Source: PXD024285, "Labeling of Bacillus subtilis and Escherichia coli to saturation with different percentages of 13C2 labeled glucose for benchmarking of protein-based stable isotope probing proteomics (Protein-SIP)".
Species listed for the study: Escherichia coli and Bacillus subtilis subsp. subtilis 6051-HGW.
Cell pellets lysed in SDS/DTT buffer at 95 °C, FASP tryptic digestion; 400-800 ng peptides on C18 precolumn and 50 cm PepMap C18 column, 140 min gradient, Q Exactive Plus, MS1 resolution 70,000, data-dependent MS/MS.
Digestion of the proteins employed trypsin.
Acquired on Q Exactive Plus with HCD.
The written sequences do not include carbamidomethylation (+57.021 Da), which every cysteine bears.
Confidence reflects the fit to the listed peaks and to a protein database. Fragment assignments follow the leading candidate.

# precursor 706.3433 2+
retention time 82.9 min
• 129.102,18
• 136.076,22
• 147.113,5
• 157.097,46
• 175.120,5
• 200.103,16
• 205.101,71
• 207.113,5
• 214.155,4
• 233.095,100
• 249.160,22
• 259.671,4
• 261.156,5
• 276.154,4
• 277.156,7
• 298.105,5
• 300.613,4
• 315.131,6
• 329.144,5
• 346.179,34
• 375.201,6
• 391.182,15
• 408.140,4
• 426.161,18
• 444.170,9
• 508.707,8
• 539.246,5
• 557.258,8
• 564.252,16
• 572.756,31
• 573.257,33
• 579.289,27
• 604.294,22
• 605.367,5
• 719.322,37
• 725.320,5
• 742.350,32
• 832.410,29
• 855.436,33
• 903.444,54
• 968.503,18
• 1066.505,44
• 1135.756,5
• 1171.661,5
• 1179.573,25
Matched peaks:
y1-H2O: 129.102
Imm-Y: 136.076
y1: 147.113
y2: 261.156
b3-H2O: 298.105
int(DAQ): 315.131
y3: 375.201
b4-H2O: 426.161
b4: 444.170
b5-H2O: 539.246
b5: 557.258
y5: 579.289
y6-NH3: 725.320
y6: 742.350
y7: 855.436
Interpretation: EDAQLLYGFNNK, secure
Elemental formula: C63H94N16O21 | Theoretical neutral mass: 1410.6779 Da | Precursor mass error: -4.2 ppm | Explained intensity: 23% | Backbone bonds with an ion: 7 of 11 | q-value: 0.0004 | From protein: Holliday junction branch migration complex subunit RuvA (ruvA, P0A811) | Position in protein: 55-66 | Species: Escherichia coli | Order not fixed by the main ion series: E1-Q4, G8-F9